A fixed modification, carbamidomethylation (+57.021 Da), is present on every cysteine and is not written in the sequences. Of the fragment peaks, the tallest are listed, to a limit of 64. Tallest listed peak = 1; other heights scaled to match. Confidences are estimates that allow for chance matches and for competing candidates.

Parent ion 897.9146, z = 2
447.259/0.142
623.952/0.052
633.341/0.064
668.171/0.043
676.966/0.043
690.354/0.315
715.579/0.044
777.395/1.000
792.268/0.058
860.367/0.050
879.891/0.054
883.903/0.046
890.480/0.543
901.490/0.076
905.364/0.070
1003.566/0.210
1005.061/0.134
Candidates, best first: no reliable match

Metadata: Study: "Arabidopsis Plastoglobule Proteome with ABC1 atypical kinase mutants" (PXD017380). The biological material was derived from Arabidopsis thaliana. Sample conditions: strain: Col-0; time: 2.5 weeks growth; medium: soil, 16 hour photoperiod. The peptides result from digestion with trypsin. The peptides were measured on Q Exactive.